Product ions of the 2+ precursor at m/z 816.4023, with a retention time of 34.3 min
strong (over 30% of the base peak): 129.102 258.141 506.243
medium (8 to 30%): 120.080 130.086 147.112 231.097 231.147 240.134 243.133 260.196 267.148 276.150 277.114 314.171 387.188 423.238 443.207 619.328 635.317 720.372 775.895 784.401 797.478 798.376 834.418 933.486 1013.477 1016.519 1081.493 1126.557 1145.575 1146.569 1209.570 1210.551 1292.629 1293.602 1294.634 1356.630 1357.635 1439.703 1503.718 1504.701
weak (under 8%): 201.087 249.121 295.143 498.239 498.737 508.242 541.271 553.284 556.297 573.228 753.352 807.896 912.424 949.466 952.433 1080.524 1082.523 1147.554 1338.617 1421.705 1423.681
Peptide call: KFFEM[+15.9949]VNTITEEK
Probability: 99%
Runners-up: none in contention
Mods: oxidation on M5
Precursor error: -0.7 ppm
Intensity explained: 68%
Cleavages seen: 10 of 12
Protein match: mitogen-activated protein kinase kinase kinase (MAP3K5, A0A8C0M897)
Position in protein: 637-649
Taxon: Canis lupus
Measured neutral mass: 1630.790 Da
Stretches of unproven order: T10-E11
Matched peaks: 120.080 (Imm-F); 129.102 (y1-H2O); 130.086 (y1-NH3); 147.112 (y1); 231.097 (int TE); 258.141 (y2-H2O); 267.148 (int FF-CO); 276.150 (y2); 295.143 (int FF); 387.188 (y3-H2O); 423.238 (b3); 498.239 (b8-H2O++); 498.737 (b8-H2O++ isotope); 506.243 (y4); 619.328 (y5); 635.317 (b5-CH4SO); 720.372 (y6); 784.401 (precursor-CH4SO++); 798.376 (b6); 807.896 (precursor-NH3++); 834.418 (y7); 912.424 (b7); 933.486 (y8); 1013.477 (b8); 1016.519 (y9-CH4SO); 1080.524 (y9); 1126.557 (b9); 1209.570 (y10); 1292.629 (y11-CH4SO); 1338.617 (b11-H2O); 1356.630 (b11); 1357.635 (b11 isotope); 1439.703 (y12-CH4SO); 1503.718 (y12)

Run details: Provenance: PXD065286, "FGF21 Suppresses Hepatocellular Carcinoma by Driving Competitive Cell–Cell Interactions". The biological material was derived from Canis lupus familiaris. Recorded for this sample: strain: MDCK; material: cells; genotype: FLAG-tagged ASK1 stable expression with tetracycline-inducible Scrib shRNA; extract: biotin switch, anti-FLAG immunoprecipitation of ASK1, trypsin digest. The peptides result from digestion with trypsin. Acquisition was done on Q Exactive.